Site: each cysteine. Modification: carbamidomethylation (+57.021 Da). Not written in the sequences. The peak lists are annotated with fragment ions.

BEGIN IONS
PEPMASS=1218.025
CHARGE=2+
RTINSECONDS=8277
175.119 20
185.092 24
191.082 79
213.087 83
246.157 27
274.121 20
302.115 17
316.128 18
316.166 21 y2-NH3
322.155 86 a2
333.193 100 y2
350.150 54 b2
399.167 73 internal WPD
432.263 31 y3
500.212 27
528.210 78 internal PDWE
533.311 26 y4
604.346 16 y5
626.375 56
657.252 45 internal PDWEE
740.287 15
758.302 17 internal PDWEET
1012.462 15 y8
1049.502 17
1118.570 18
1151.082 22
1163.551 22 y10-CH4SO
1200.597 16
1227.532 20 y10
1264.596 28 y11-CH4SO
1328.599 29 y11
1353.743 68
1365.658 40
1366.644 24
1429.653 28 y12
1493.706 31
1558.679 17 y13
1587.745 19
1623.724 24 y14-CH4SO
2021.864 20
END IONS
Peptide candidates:
* YWPDWEETTNTM(+15.99)NM(+15.99)ATVWK: very strong
Modified residues: oxidation on M12 and oxidation on M14 | Calculated monoisotopic mass: 2434.0246 Da | Matched intensity: 52% | Backbone bonds with an ion: 10 of 18 | Order not fixed by the main ion series: Y1-W2, P3-E6, N10-T11, M12-M14, W18-K19

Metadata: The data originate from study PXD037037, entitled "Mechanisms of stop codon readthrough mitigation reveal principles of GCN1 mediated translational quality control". Species listed for the study: Caenorhabditis elegans and Homo sapiens. Proteins were proteolysed with trypsin. The mass spectrometer used was Q Exactive HF, with HCD as the fragmentation method.